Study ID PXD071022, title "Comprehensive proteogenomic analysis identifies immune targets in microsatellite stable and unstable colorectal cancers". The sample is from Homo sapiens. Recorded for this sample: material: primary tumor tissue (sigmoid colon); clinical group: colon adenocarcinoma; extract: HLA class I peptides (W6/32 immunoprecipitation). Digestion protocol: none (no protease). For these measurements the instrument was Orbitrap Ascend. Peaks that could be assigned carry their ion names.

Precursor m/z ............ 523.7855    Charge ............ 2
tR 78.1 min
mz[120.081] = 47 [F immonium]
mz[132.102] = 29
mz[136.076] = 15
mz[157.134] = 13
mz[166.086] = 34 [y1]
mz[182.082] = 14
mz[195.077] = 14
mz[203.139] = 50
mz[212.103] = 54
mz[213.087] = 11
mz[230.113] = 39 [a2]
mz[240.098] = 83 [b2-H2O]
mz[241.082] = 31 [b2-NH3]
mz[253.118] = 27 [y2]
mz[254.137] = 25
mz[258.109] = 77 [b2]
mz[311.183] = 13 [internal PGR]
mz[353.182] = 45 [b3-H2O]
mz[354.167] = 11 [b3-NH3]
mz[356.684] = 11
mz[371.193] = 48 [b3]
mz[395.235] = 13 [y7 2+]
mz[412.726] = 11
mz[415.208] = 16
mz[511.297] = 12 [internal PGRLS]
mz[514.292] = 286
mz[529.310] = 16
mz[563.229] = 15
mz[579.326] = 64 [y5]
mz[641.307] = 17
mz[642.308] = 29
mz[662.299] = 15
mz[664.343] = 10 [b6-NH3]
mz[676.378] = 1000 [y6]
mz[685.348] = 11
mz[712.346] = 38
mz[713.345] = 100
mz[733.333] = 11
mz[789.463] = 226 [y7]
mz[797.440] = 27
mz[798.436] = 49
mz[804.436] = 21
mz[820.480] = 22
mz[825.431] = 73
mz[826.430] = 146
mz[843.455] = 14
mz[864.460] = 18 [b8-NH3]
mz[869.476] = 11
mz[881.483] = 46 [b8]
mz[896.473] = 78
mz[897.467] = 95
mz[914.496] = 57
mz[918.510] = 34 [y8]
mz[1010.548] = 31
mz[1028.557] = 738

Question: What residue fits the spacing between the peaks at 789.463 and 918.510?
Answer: The observed gap, 129.047, agrees with the residue mass of glutamate (E), 129.043.

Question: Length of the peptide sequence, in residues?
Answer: Residue count: 9.

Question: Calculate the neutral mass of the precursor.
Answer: Using (m/z − 1.00728) × 2, the mass is 1045.556 Da.

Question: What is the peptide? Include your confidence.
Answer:
  QELPGRLSF, probability 99%